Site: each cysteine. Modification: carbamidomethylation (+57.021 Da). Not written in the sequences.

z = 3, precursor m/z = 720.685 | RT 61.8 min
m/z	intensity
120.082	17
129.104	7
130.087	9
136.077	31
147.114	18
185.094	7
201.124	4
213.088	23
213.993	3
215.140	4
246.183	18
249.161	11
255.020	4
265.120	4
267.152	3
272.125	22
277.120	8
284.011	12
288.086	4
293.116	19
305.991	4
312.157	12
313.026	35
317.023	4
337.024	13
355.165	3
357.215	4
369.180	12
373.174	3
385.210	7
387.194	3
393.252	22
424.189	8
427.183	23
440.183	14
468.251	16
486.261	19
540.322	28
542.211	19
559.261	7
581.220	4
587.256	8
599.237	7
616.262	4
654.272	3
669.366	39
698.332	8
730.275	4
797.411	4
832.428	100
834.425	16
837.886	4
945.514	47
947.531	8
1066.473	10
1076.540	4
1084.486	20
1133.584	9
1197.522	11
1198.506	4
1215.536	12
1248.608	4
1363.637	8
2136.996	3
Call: VGDLTPDVDDGMLYEFFVK (secure, 99%)
Modifications: none; Molecular formula: C99H146N20O32S; Bonds covered: 15 of 18
Fragment annotation:
832.428 → y6
945.514 → y7
669.366 → y5
136.077 → imm(Y)
540.322 → y4
427.183 → int(PDVD)
213.088 → int(PD)
272.125 → b3
393.252 → y3
1084.486 → b11
486.261 → b5
542.211 → int(PDVDD)
293.116 → int(YE)
147.114 → y1
246.183 → y2
120.082 → imm(F)
468.251 → b5-H2O
440.183 → int(YEF)
1215.536 → b12
312.157 → int(PDV)
1197.522 → b12-H2O
1066.473 → b11-H2O
1133.584 → y9
130.087 → y1-NH3
277.120 → int(EF)
424.189 → int(EFF)
1363.637 → y11
587.256 → int(YEFF)
698.332 → b7
185.094 → int(PD-CO)
385.210 → b4
599.237 → int(PDVDDG)
129.104 → a2
837.886 → y14^2
357.215 → a4
288.086 → int(DDG)
265.120 → int(YE-CO)
215.140 → int(LT)
797.411 → b8
1248.608 → y10

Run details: The specimen is from Homo sapiens. Tandem mass spectra were obtained by HCD.